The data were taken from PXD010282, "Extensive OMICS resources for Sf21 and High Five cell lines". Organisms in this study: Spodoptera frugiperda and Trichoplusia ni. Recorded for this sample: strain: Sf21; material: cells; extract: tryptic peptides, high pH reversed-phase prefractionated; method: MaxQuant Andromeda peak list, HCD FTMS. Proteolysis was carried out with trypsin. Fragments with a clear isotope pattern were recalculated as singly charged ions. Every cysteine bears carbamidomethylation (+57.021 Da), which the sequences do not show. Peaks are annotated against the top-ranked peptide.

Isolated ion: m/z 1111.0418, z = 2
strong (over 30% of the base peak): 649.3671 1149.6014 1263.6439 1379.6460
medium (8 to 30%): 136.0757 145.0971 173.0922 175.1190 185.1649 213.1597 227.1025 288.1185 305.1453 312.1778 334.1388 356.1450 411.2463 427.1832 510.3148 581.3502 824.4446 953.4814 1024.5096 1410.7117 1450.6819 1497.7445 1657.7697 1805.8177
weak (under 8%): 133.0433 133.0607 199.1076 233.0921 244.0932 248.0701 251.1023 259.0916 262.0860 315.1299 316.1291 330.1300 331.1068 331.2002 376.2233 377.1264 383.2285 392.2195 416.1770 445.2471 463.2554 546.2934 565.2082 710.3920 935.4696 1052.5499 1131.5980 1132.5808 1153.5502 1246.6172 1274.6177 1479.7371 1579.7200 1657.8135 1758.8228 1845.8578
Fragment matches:
133.0433  imm(C(cam))
136.0757  imm(Y)
175.1190  y1
185.1649  a2
213.1597  b2
233.0921  internal YS-18
244.0932  internal EN
248.0701  internal CS
251.1023  internal YS
262.0860  internal TC
312.1778  y2
315.1299  internal NEA
376.2233  b3
411.2463  y3
445.2471  b4-18
463.2554  b4
510.3148  y4
546.2934  b5-18
581.3502  y5
710.3920  y6
824.4446  y7
935.4696  y8-18
953.4814  y8
1052.5499  y9
1131.5980  y10-18
1132.5808  y10-17
1149.6014  y10
1246.6172  y11-17
1263.6439  y11
1410.7117  y12
1479.7371  y13-18
1497.7445  y13
1657.7697  y14
1758.8228  y15
1845.8578  y16
Putative IDs: {"LVYSTCSFNPVENEAVVHR": 0.99}
PTMs: only the fixed ones
Chemical formula: C97H149N27O31S
Monoisotopic mass: 2220.0634 Da
Share of listed intensity explained: 61%
Observed mass: 2220.069 Da